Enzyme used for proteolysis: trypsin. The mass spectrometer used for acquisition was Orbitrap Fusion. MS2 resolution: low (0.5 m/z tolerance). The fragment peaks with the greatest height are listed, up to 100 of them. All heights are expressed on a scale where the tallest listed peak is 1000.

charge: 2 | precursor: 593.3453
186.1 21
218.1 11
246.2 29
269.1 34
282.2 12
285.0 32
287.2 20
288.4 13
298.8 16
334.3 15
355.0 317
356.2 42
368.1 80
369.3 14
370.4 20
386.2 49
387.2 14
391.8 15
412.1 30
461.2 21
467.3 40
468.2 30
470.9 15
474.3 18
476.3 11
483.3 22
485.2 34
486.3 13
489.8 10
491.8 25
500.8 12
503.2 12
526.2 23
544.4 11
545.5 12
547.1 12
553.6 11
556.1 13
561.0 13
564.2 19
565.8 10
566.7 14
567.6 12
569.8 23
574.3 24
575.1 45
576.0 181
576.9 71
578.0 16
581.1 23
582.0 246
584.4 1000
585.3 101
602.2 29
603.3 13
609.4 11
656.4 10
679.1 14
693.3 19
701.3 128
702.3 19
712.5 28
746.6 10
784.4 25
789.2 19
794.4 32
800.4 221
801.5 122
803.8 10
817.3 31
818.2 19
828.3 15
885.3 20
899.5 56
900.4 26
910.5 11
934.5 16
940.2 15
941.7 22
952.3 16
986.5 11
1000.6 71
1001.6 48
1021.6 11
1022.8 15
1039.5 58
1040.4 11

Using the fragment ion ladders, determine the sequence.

Precursor neutral mass is 1184.676 Da (m/z 593.3453, charge state 2+).

The y-ion series, read from the C-terminus, with a start of 19.018 (water plus a proton):
y2 246.2: +227.2 = tentatively A + R, or K/Q + V, or L/I + N, order unknown
y? 602.2: +356.0 = a gap, left open
y? 701.3: +99.1 = V
y? 800.4: +99.1 = V
y? 899.5: +99.1 = V
y? 1000.6: +101.1 = T
How far from the last y ion to MH+? 185.1 = tentatively A + N, or G + K/Q, order unknown

Take a proton (1.007) as the start and read the b series from the N-terminus:
b2 186.1: +185.1 = tentatively A + N, or G + K/Q, order unknown
b3 287.2: +101.1 = T
b4 386.2: +99.0 = V
b5 485.2: +99.0 = V
b7 712.5: +227.3 = tentatively A + R, or K/Q + V, or L/I + N, order unknown
b? 1039.5: +327.0 = a gap, left open
Spacing between the final b ion and MH+ minus water: 128.2 = K/Q

Between the cleavages of b 712.5 and y 602.2, by the precursor mass: 128.0 = K/Q
Between the cleavages of b 712.5 and y 246.2, by the precursor mass: 228.0 = tentatively D + L/I, or E + V, or M + P, or N + N, order unknown
Between the cleavages of b 1039.5 and y 246.2, by the precursor mass: 99.0 = V

From these steps alone: [185.1]TVVV(K/Q)[228.0]V(K/Q).

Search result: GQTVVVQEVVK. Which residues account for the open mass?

185.1: GQ, 185.080 by calculation
228.0: EV, 228.111 by calculation
The peptide's calculated mass is 1184.676 Da.

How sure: 0.99
Fragment ions: 186.1 b2, 246.2 y2, 269.1 b3-H2O, 287.2 b3, 368.1 b4-H2O, 386.2 b4, 387.2 b4 M+1, 467.3 b5-H2O, 485.2 b5, 486.3 b5 M+1, 584.4 p-H2O^2, 602.2 y5, 603.3 y5 M+1, 701.3 y6, 702.3 y6 M+1, 712.5 b7, 800.4 y7, 801.5 y7 M+1, 899.5 y8, 900.4 y8 M+1, 1000.6 y9, 1001.6 y9 M+1, 1039.5 b10, 1040.4 b10 M+1